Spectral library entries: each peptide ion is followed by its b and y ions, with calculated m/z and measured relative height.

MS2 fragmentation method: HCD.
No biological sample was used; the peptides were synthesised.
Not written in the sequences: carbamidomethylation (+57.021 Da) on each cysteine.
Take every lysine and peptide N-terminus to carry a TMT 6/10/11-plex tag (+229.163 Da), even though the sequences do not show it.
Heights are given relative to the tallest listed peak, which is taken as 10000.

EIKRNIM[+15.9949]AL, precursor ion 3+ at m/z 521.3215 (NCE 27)
m/z=132.102 RelativeIntensity=4642 assignment=y1
m/z=203.139 RelativeIntensity=7144 assignment=y2
m/z=350.174 RelativeIntensity=2143 assignment=y3
m/z=359.213 RelativeIntensity=3572 assignment=b1
m/z=415.281 RelativeIntensity=3214 assignment=b3(2+)
m/z=472.297 RelativeIntensity=10000 assignment=b2
m/z=493.332 RelativeIntensity=3928 assignment=b4(2+)
m/z=550.353 RelativeIntensity=2143 assignment=b5(2+)
m/z=602.376 RelativeIntensity=2500 assignment=y8(2+)
m/z=680.413 RelativeIntensity=2858 assignment=b7(2+)
m/z=733.403 RelativeIntensity=1786 assignment=y6

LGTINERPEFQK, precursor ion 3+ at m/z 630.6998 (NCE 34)
m/z=326.205 RelativeIntensity=448 assignment=y3(2+)
m/z=343.254 RelativeIntensity=4478 assignment=b1
m/z=376.276 RelativeIntensity=3730 assignment=y1
m/z=400.276 RelativeIntensity=1343 assignment=b2
m/z=439.253 RelativeIntensity=3730 assignment=y5(2+)
m/z=501.323 RelativeIntensity=3135 assignment=b3
m/z=504.334 RelativeIntensity=2388 assignment=y2
m/z=507.301 RelativeIntensity=10000 assignment=b7(2+)
m/z=517.303 RelativeIntensity=4924 assignment=y6(2+)
m/z=555.827 RelativeIntensity=149 assignment=b8(2+)
m/z=581.825 RelativeIntensity=746 assignment=y7(2+)
m/z=614.407 RelativeIntensity=2388 assignment=b4
m/z=620.348 RelativeIntensity=3135 assignment=b9(2+)
m/z=638.846 RelativeIntensity=448 assignment=y8(2+)
m/z=651.403 RelativeIntensity=3730 assignment=y3
m/z=693.883 RelativeIntensity=298 assignment=b10(2+)
m/z=695.388 RelativeIntensity=597 assignment=y9(2+)
m/z=728.450 RelativeIntensity=1642 assignment=b5
m/z=745.912 RelativeIntensity=597 assignment=y10(2+)
m/z=757.912 RelativeIntensity=448 assignment=b11(2+)
m/z=774.423 RelativeIntensity=4329 assignment=y11(2+)
m/z=780.445 RelativeIntensity=597 assignment=y4
m/z=857.493 RelativeIntensity=1493 assignment=b6
m/z=877.498 RelativeIntensity=5073 assignment=y5

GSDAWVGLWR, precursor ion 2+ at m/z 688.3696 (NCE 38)
m/z=175.119 RelativeIntensity=10000 assignment=y1
m/z=287.192 RelativeIntensity=1400 assignment=b1
m/z=361.198 RelativeIntensity=1400 assignment=y2
m/z=374.224 RelativeIntensity=800 assignment=b2
m/z=474.282 RelativeIntensity=400 assignment=y3
m/z=489.251 RelativeIntensity=9502 assignment=b3
m/z=531.304 RelativeIntensity=1500 assignment=y4
m/z=560.288 RelativeIntensity=4700 assignment=b4
m/z=630.372 RelativeIntensity=900 assignment=y5
m/z=746.367 RelativeIntensity=5098 assignment=b5
m/z=816.452 RelativeIntensity=600 assignment=y6
m/z=845.435 RelativeIntensity=1801 assignment=b6
m/z=887.489 RelativeIntensity=4700 assignment=y7
m/z=902.457 RelativeIntensity=4700 assignment=b7
m/z=1002.516 RelativeIntensity=400 assignment=y8
m/z=1015.541 RelativeIntensity=1500 assignment=b8
m/z=1089.548 RelativeIntensity=400 assignment=y9

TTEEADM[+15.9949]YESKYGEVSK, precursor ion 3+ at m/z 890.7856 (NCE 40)
m/z=331.218 RelativeIntensity=4399 assignment=b1
m/z=376.276 RelativeIntensity=4500 assignment=y1
m/z=432.266 RelativeIntensity=2100 assignment=b2
m/z=463.308 RelativeIntensity=5298 assignment=y2
m/z=561.308 RelativeIntensity=4299 assignment=b3
m/z=562.376 RelativeIntensity=3501 assignment=y3
m/z=634.884 RelativeIntensity=2100 assignment=y7(2+)
m/z=678.400 RelativeIntensity=2800 assignment=y8(2+)
m/z=690.351 RelativeIntensity=5698 assignment=b4
m/z=742.922 RelativeIntensity=800 assignment=y9(2+)
m/z=748.440 RelativeIntensity=5601 assignment=y5
m/z=761.388 RelativeIntensity=2300 assignment=b5
m/z=824.453 RelativeIntensity=1400 assignment=y10(2+)
m/z=876.415 RelativeIntensity=10000 assignment=b6
m/z=911.504 RelativeIntensity=4399 assignment=y6
m/z=1148.041 RelativeIntensity=200 assignment=b16(2+)
m/z=1170.569 RelativeIntensity=500 assignment=y16(2+)
m/z=1484.836 RelativeIntensity=400 assignment=y9

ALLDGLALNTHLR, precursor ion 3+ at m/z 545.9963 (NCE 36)
m/z=175.119 RelativeIntensity=1000 assignment=y1
m/z=213.135 RelativeIntensity=200 assignment=y3(2+)
m/z=263.658 RelativeIntensity=200 assignment=y4(2+)
m/z=288.203 RelativeIntensity=700 assignment=y2
m/z=301.207 RelativeIntensity=800 assignment=b1
m/z=320.680 RelativeIntensity=400 assignment=y5(2+)
m/z=377.222 RelativeIntensity=400 assignment=y6(2+)
m/z=412.741 RelativeIntensity=400 assignment=y7(2+)
m/z=414.291 RelativeIntensity=2300 assignment=b2
m/z=425.262 RelativeIntensity=900 assignment=y3
m/z=526.310 RelativeIntensity=1700 assignment=y4
m/z=527.375 RelativeIntensity=1700 assignment=b3
m/z=640.353 RelativeIntensity=4900 assignment=y5
m/z=642.402 RelativeIntensity=2500 assignment=b4
m/z=699.424 RelativeIntensity=10000 assignment=b5
m/z=753.437 RelativeIntensity=3501 assignment=y6
m/z=812.508 RelativeIntensity=2900 assignment=b6
m/z=824.474 RelativeIntensity=3301 assignment=y7
m/z=883.545 RelativeIntensity=2400 assignment=b7
m/z=937.558 RelativeIntensity=100 assignment=y8
m/z=994.579 RelativeIntensity=200 assignment=y9
m/z=996.629 RelativeIntensity=100 assignment=b8

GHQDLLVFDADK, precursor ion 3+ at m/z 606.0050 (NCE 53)
m/z=212.629 RelativeIntensity=1300 assignment=b2(2+)
m/z=276.658 RelativeIntensity=2000 assignment=b3(2+)
m/z=287.192 RelativeIntensity=1300 assignment=b1
m/z=334.172 RelativeIntensity=10000 assignment=b4(2+)
m/z=376.276 RelativeIntensity=1500 assignment=y1
m/z=390.714 RelativeIntensity=200 assignment=b5(2+)
m/z=424.251 RelativeIntensity=3401 assignment=b2
m/z=491.303 RelativeIntensity=300 assignment=y2
m/z=552.309 RelativeIntensity=300 assignment=b3
m/z=562.340 RelativeIntensity=400 assignment=y3
m/z=667.336 RelativeIntensity=1801 assignment=b4
m/z=677.367 RelativeIntensity=200 assignment=y4
m/z=780.420 RelativeIntensity=200 assignment=b5

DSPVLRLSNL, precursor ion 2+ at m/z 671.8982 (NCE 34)
m/z=246.145 RelativeIntensity=900 assignment=y2
m/z=333.177 RelativeIntensity=700 assignment=y3
m/z=345.197 RelativeIntensity=10000 assignment=b1
m/z=432.229 RelativeIntensity=4299 assignment=b2
m/z=449.271 RelativeIntensity=4900 assignment=b6(2+)
m/z=505.813 RelativeIntensity=500 assignment=b7(2+)
m/z=529.282 RelativeIntensity=200 assignment=b3
m/z=602.362 RelativeIntensity=900 assignment=y5
m/z=628.350 RelativeIntensity=7700 assignment=b4
m/z=715.446 RelativeIntensity=600 assignment=y6
m/z=741.434 RelativeIntensity=2400 assignment=b5
m/z=814.515 RelativeIntensity=200 assignment=y7
m/z=911.567 RelativeIntensity=3401 assignment=y8
m/z=998.599 RelativeIntensity=6602 assignment=y9

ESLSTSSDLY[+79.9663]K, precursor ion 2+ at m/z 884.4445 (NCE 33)
m/z=359.213 RelativeIntensity=9102 assignment=b1
m/z=376.276 RelativeIntensity=6602 assignment=y1
m/z=446.245 RelativeIntensity=5698 assignment=b2
m/z=559.329 RelativeIntensity=6499 assignment=b3
m/z=619.305 RelativeIntensity=2800 assignment=y2
m/z=646.361 RelativeIntensity=4299 assignment=b4
m/z=732.389 RelativeIntensity=10000 assignment=y3
m/z=747.409 RelativeIntensity=2700 assignment=b5
m/z=834.441 RelativeIntensity=2300 assignment=b6
m/z=847.416 RelativeIntensity=1899 assignment=y4
m/z=921.473 RelativeIntensity=900 assignment=b7
m/z=934.448 RelativeIntensity=2100 assignment=y5
m/z=1021.480 RelativeIntensity=2500 assignment=y6
m/z=1036.500 RelativeIntensity=6699 assignment=b8
m/z=1122.528 RelativeIntensity=1700 assignment=y7
m/z=1149.584 RelativeIntensity=1200 assignment=b9
m/z=1209.560 RelativeIntensity=2700 assignment=y8
m/z=1322.644 RelativeIntensity=900 assignment=y9
m/z=1392.613 RelativeIntensity=1000 assignment=b10
m/z=1409.676 RelativeIntensity=2100 assignment=y10

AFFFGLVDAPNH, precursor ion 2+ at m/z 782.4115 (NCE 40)
m/z=156.077 RelativeIntensity=10000 assignment=y1
m/z=270.120 RelativeIntensity=2500 assignment=y2
m/z=301.207 RelativeIntensity=3401 assignment=b1
m/z=367.172 RelativeIntensity=2200 assignment=y3
m/z=438.210 RelativeIntensity=700 assignment=y4
m/z=448.276 RelativeIntensity=3899 assignment=b2
m/z=553.237 RelativeIntensity=100 assignment=y5
m/z=595.344 RelativeIntensity=3701 assignment=b3
m/z=742.413 RelativeIntensity=1899 assignment=b4
m/z=799.434 RelativeIntensity=5200 assignment=b5
m/z=912.518 RelativeIntensity=1899 assignment=b6
m/z=1011.586 RelativeIntensity=300 assignment=b7
m/z=1126.613 RelativeIntensity=1400 assignment=b8
m/z=1197.651 RelativeIntensity=200 assignment=b9

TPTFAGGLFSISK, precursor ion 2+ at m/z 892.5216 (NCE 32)
m/z=331.218 RelativeIntensity=10000 assignment=b1
m/z=376.276 RelativeIntensity=2000 assignment=y1
m/z=462.292 RelativeIntensity=200 assignment=y6(2+)
m/z=463.308 RelativeIntensity=3899 assignment=y2
m/z=529.318 RelativeIntensity=1100 assignment=b3
m/z=576.392 RelativeIntensity=1300 assignment=y3
m/z=628.366 RelativeIntensity=200 assignment=y10(2+)
m/z=663.424 RelativeIntensity=2800 assignment=y4
m/z=676.387 RelativeIntensity=1700 assignment=b4
m/z=727.416 RelativeIntensity=1700 assignment=y12(2+)
m/z=747.424 RelativeIntensity=1801 assignment=b5
m/z=804.445 RelativeIntensity=600 assignment=b6
m/z=810.492 RelativeIntensity=2800 assignment=y5
m/z=861.467 RelativeIntensity=1100 assignment=b7
m/z=923.576 RelativeIntensity=800 assignment=y6
m/z=974.551 RelativeIntensity=1300 assignment=b8
m/z=980.598 RelativeIntensity=1100 assignment=y7
m/z=1037.619 RelativeIntensity=3201 assignment=y8
m/z=1108.656 RelativeIntensity=2200 assignment=y9
m/z=1121.619 RelativeIntensity=900 assignment=b9
m/z=1208.651 RelativeIntensity=900 assignment=b10
m/z=1255.725 RelativeIntensity=1000 assignment=y10
m/z=1321.735 RelativeIntensity=600 assignment=b11
m/z=1356.772 RelativeIntensity=500 assignment=y11
m/z=1408.767 RelativeIntensity=500 assignment=b12
m/z=1453.825 RelativeIntensity=6099 assignment=y12

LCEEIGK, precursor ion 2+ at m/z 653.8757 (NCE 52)
m/z=343.254 RelativeIntensity=10000 assignment=b1
m/z=376.276 RelativeIntensity=3301 assignment=y1
m/z=433.297 RelativeIntensity=6802 assignment=y2
m/z=503.285 RelativeIntensity=6099 assignment=b2
m/z=546.381 RelativeIntensity=2000 assignment=y3
m/z=632.328 RelativeIntensity=6099 assignment=b3
m/z=675.424 RelativeIntensity=800 assignment=y4
m/z=761.370 RelativeIntensity=3701 assignment=b4
m/z=804.466 RelativeIntensity=300 assignment=y5
m/z=874.454 RelativeIntensity=200 assignment=b5
m/z=964.497 RelativeIntensity=300 assignment=y6